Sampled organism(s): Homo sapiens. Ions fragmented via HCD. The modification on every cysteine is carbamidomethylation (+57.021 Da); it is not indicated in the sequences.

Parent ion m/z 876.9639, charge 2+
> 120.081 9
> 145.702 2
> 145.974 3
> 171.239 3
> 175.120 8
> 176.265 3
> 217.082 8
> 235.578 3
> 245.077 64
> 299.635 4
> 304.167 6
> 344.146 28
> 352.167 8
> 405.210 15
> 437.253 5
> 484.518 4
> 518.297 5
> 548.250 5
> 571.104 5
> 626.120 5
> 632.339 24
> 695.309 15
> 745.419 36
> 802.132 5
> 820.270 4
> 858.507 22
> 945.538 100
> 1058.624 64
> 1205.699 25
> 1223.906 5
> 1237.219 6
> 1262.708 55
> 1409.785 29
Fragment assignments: 175.120: y1 +R, 304.167: y2 +E, 405.210: y3 +T, 518.297: y4 +L, 632.339: y5 +N, 745.419: y6 +L, 858.507: y7 +L, 945.538: y8 +S, 1058.624: y9 +I, 1205.699: y10 +F, 1262.708: y11 +G, 1409.785: y12 +F, 245.077: b2 +DE, 344.146: b3 +V, 695.309: b6 +FGF, 217.082: a2, 352.167: internal FGF, 120.081: F immonium
Putative IDs: {"DEVFGFISLLNLTER": "99%"}
Mods: none; Formula: C80H125N19O25; Monoisotopic mass: 1751.9094 Da; Bonds covered: 13 of 14